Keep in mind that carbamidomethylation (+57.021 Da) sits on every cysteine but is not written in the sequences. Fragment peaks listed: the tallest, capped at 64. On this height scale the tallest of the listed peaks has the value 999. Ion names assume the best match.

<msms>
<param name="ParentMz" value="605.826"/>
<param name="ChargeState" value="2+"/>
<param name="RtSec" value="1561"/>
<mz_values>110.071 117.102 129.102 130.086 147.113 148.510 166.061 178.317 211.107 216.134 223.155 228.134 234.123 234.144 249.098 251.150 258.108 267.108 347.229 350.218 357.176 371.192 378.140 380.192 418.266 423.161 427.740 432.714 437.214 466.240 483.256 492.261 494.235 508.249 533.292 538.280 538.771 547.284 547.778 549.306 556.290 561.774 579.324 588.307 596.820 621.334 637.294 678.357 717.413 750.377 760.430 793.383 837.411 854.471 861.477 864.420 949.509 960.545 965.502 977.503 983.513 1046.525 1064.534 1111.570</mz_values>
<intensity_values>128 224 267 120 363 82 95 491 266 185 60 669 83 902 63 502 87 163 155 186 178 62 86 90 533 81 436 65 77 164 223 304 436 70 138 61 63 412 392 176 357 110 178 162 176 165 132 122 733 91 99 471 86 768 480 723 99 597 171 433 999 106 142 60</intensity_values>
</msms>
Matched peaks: 147.113 = y1 +K, 234.144 = y2 +S, 347.229 = y3 +L, 418.266 = y4 +A, 533.292 = y5 +D, 717.413 = y7 +IA, 854.471 = y8 +H, 427.740 = y8(2+), 983.513 = y9 +E, 492.261 = y9(2+), 1111.570 = y10 +Q, 556.290 = y10(2+), 228.134 = b2 +VQ, 357.176 = b3 +E, 494.235 = b4 +H, 678.357 = b6 +IA, 793.383 = b7 +D, 864.420 = b8 +A, 432.714 = b8(2+), 977.503 = b9 +L, 1064.534 = b10 +S, 129.102 = y1-H2O, 130.086 = y1-NH3, 216.134 = y2-H2O, 965.502 = y9-H2O, 483.256 = y9-H2O(2+), 547.284 = y10-H2O(2+), 547.778 = y10-NH3(2+), 211.107 = b2-NH3, 1046.525 = b10-H2O, 466.240 = a4, 949.509 = a9, 596.820 = p-H2O(2+), 223.155 = int HI-CO, 249.098 = int EH-H2O, 251.150 = int HI, 258.108 = int QE, 267.108 = int EH, 371.192 = int IADA, 380.192 = int EHI, 437.214 = int HIAD, 508.249 = int QEHI, 110.071 = immonium H
Possible sequences:
1. VQEHIADALSK | toss-up
2. VQEHIADAISK | toss-up
The I/L forms fit the peaks equally well.

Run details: Experimental condition: organism: Homo sapiens; method: Orbitrap Fusion Lumos, trypsin digest, EThcD. Cleavage enzyme: trypsin. Fragmented using HCD.